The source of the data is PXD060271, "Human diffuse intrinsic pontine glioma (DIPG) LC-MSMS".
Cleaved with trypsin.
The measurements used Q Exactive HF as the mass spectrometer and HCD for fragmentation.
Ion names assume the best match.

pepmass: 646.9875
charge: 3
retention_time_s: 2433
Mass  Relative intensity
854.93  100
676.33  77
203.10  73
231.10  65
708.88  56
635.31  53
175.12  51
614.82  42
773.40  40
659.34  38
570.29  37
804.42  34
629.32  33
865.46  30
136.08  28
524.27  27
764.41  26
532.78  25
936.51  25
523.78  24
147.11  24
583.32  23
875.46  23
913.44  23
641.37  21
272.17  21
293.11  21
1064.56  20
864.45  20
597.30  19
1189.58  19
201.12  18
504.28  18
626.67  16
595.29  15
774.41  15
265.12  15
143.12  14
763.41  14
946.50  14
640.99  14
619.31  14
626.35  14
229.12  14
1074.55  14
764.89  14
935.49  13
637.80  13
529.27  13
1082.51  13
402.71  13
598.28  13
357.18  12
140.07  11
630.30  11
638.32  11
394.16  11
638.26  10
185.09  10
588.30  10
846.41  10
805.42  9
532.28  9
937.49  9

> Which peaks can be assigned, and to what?
175.12 = y1, 504.28 = y4, 619.31 = y5, 676.33 = y6, 804.42 = y7, 402.71 = y7(2+), 875.46 = y8, 946.50 = y9, 1074.55 = y10, 1189.58 = y11, 595.29 = y11(2+), 659.34 = y12(2+), 708.88 = y13(2+), 773.40 = y14(2+), 854.93 = y15(2+), 570.29 = y15(3+), 231.10 = b2, 394.16 = b3, 529.27 = y10-17(2+), 764.89 = y14-17(2+), 846.41 = y15-17(2+), 203.10 = a2, 640.99 = prec-18(3+), 201.12 = VT internal, 229.12 = EV internal, 265.12 = EY-28 internal, 293.11 = EY internal, 136.08 = Y immonium

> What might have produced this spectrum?
1. TEYEVKDQAAKGDEVTR (confidence 0.99)